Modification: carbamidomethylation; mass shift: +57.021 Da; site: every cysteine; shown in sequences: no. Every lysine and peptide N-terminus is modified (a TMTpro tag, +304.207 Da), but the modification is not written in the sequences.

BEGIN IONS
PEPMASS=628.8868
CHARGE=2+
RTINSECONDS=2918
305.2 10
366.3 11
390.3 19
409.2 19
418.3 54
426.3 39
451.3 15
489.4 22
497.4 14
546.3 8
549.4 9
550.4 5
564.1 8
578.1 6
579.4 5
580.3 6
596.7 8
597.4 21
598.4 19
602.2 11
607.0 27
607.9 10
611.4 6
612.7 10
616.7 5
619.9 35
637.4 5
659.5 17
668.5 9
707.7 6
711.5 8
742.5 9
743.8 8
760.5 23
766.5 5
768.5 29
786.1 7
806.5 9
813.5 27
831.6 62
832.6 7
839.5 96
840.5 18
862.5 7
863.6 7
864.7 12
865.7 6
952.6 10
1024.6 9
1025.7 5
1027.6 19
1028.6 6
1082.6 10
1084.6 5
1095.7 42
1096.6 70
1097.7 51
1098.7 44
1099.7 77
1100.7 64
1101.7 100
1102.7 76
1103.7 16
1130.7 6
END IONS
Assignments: a1 at 390.3, y4-17 at 409.2, b1 at 418.3, y4 at 426.3, b2 at 489.4, y5 at 497.4, b3 at 546.3, y6-18 at 580.3, p-18^2 at 619.9, b4 at 659.5, y7 at 711.5, b5-18 at 742.5, b5 at 760.5, y8 at 768.5, b6-18 at 813.5, b6 at 831.6, b6 M+1 at 832.6, y9 at 839.5, y9 M+1 at 840.5, b8 at 1025.7, b9 at 1082.6
ID: IAGLTAPPGR (prob. 99%)
Mods: only the fixed ones; Precursor error: +1.4 ppm; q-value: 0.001; Protein match: Succinate--CoA ligase [ADP/GDP-forming] subunit alpha, mitochondrial (SUCLG1, P53597); Measured neutral mass: 1255.759 Da; Termini: one end was not made by the enzyme

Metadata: This one is from Homo sapiens. Sample conditions: material: retina (macular punch inferior to fovea); mixed in multiplex: post-mortem interval 12 h and 18 h, 7 donors; fraction: high pH fraction 29% acetonitrile. The protease here was trypsin. Fragmentation: CID; instrument: Orbitrap Eclipse. The fragment scans are low resolution (about ±0.5 m/z).